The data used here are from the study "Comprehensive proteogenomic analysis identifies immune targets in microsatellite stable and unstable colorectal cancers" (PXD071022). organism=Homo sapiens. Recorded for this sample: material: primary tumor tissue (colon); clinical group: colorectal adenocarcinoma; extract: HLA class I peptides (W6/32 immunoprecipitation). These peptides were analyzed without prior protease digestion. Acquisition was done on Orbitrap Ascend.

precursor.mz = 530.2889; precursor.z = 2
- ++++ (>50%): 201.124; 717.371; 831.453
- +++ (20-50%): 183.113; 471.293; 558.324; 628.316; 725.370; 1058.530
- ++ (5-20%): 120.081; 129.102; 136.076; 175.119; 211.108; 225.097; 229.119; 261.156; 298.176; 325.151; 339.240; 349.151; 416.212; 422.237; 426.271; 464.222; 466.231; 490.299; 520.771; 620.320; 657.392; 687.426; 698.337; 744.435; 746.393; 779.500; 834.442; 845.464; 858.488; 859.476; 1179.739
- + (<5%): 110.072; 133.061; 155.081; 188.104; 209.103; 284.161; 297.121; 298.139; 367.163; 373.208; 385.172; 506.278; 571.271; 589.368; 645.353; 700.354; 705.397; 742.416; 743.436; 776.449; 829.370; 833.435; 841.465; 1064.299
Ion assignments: 133.061: y1+, 201.124: a2+, 211.108: b2-H2O+, 229.119: b2+, 261.156: y2+, 284.161: internal-VSP, 298.139: b3-H2O+, 298.176: internal-SPL, 339.240: internal-PLK, 373.208: internal-VSSV, 385.172: b4-H2O+, 426.271: internal-SPLK, 471.293: y4+, 558.324: y5+, 571.271: b6-H2O+, 657.392: y6+, 831.453: y8+
Putative peptide: EVSSVSPLKN [99%]
Modifications: none
Monoisotopic mass: 1058.5608 Da
Mass error: +2.3 ppm
Observed mass: 1058.563 Da